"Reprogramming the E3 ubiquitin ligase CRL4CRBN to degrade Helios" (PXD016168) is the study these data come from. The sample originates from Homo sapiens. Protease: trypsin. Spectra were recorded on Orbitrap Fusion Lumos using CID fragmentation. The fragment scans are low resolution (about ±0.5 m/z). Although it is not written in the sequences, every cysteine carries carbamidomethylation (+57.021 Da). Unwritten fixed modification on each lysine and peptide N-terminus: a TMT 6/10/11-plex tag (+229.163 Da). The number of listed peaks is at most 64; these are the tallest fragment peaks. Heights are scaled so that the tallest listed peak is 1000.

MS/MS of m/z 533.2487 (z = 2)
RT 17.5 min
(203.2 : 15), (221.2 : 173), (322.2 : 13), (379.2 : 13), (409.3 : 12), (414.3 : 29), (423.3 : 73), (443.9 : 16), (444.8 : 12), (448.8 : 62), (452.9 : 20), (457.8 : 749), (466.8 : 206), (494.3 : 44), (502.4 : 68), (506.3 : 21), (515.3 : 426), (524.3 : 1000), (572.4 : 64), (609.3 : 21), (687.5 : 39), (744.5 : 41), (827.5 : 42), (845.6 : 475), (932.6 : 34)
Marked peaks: 221.2 (y2) | 322.2 (y3) | 379.2 (y4) | 494.3 (y5) | 609.3 (y6) | 572.4 (b3) | 687.5 (b4) | 744.5 (b5) | 845.6 (b6) | 932.6 (b7) | 203.2 (y2-H2O) | 827.5 (b6-H2O) | 524.3 (precursor-H2O^2)
Candidates, best first:
1) NIDDGTSD	0.99
Monoisotopic mass: 1064.4825 Da | Precursor mass error: +0.3 ppm | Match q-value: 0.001 | Protein: Large ribosomal subunit protein eL27 (RPL27, P61353) | Location: 28-35 | Taxon: Homo sapiens | Peptide ends: one end was not made by the enzyme | Order taken from the database: N1-I2